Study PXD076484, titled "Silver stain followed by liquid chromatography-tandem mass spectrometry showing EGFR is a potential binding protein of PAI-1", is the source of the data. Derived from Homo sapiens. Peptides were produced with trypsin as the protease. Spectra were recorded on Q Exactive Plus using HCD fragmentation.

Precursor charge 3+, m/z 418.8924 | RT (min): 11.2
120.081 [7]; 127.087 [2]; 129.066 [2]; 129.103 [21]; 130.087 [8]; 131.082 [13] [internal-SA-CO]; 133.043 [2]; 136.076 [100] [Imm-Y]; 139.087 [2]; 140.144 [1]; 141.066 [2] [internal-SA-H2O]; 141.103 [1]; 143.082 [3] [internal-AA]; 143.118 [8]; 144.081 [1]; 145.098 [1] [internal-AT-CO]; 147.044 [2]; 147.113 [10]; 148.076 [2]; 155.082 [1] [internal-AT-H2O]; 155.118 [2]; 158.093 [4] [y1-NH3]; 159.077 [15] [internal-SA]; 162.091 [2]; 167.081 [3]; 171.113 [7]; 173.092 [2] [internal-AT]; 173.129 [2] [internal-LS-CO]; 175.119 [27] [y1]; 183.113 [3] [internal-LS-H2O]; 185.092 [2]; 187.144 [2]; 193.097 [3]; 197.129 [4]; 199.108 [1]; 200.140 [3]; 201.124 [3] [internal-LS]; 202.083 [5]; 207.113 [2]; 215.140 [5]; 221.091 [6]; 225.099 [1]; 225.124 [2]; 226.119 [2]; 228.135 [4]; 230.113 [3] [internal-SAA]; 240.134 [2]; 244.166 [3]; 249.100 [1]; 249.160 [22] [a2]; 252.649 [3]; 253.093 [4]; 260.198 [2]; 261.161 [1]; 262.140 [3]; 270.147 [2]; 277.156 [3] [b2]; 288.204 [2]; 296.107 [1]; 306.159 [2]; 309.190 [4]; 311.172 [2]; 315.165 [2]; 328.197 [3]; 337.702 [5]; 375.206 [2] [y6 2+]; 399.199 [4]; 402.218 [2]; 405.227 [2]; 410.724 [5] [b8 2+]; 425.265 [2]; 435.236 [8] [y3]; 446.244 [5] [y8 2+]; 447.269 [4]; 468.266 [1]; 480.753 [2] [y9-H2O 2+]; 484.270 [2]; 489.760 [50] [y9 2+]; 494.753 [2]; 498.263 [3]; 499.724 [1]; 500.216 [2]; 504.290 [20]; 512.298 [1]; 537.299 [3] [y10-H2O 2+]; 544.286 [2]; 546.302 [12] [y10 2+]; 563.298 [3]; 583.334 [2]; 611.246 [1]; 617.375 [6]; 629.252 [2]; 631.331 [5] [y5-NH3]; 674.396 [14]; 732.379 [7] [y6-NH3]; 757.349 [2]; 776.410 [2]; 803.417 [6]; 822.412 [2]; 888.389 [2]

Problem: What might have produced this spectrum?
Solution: YLSAATGRPYR [almost certain]